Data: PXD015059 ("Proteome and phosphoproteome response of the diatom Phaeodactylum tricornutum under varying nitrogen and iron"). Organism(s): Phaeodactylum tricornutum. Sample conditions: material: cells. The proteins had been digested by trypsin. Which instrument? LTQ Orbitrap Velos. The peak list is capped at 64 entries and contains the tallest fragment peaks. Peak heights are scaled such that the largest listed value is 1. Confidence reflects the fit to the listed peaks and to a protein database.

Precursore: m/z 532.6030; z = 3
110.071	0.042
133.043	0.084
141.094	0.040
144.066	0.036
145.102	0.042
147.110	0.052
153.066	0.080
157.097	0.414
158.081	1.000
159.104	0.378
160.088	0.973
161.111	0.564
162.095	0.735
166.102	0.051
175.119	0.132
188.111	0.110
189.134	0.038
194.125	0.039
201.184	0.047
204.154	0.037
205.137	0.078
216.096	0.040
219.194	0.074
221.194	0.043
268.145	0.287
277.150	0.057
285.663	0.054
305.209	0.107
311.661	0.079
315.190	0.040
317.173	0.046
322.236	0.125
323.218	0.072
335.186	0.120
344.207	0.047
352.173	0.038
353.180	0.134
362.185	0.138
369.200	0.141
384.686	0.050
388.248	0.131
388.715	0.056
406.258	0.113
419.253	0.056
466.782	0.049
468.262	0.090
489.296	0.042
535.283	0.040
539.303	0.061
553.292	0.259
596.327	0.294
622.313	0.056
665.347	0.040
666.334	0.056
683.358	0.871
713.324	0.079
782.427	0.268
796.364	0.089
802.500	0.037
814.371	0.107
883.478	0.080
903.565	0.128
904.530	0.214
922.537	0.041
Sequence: (+304.21)-TM(+15.99)C(+57.02)TVSGAVGHR
Conf.: 0.99
Elemental formula: C57[13C]7H110N21[15N]O21S2 | Explained intensity: 30% | Cleavages seen: 10 of 11 | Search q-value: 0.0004 | Taxon: Phaeodactylum tricornutum | Observed mass: 1594.787 Da
Fragment matches: y1+ +R 175.119, y3+ +GH 369.200, y4+ +V 468.262, y5+ +A 539.303, y6+ +G 596.327, y7+ +S 683.358, y8+ +V 782.427, y9+ +T 883.478, b1+ +(+304.21)-T 406.258, b2+ +M(+15.99) 553.292, b3+ +C(+57.02) 713.324, b4+ +T 814.371, y3-NH3+ 352.173, y7-H2O+ 665.347, y7-NH3+ 666.334, b2-CH4SO+ 489.296, b2-H2O+ 535.283, b4-H2O+ 796.364, internal SGA 216.096, immonium H 110.071, immonium C(cam) 133.043